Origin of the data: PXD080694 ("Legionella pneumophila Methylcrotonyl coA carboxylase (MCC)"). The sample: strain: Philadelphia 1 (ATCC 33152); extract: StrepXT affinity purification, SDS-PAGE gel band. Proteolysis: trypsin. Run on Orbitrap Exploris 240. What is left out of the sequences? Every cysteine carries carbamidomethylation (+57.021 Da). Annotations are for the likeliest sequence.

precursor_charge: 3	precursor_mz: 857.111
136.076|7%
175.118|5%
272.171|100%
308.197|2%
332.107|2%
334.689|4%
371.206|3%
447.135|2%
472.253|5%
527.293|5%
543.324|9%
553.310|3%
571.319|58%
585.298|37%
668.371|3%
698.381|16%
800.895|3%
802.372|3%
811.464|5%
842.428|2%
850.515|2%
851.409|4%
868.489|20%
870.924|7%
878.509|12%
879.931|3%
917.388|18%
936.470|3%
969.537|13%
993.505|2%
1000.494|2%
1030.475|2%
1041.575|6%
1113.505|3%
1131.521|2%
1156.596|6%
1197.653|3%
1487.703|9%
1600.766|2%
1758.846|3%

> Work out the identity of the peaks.
175.12 (y1 +R), 272.17 (y2 +P), 585.30 (y5 +PTD), 698.38 (y6 +I), 811.46 (y7 +I), 868.49 (y8 +G), 969.54 (y9 +T), 1197.65 (y11 +DL), 371.21 (b3 +RVD), 472.25 (b4 +T), 571.32 (b5 +V), 668.37 (b6 +P), 334.69 (b6²⁺), 878.51 (b8 +PL), 1041.58 (b9 +Y), 1156.60 (b10 +D), 1487.70 (b13 +SED), 1600.77 (b14 +L), 800.90 (b14²⁺), 851.41 (b15²⁺ +T), 1758.85 (b16 +G), 879.93 (b16²⁺), 936.47 (b17²⁺ +I), 553.31 (b5-H2O), 870.92 (b16-H2O²⁺), 543.32 (a5), 850.52 (a8), 308.20 (int(PPL)), 332.11 (int(DSE)), 447.14 (int(DSED)), 136.08 (immonium Y)

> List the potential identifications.
1) RVDTVPPLYDSEDLTGIIPTDPR [99%]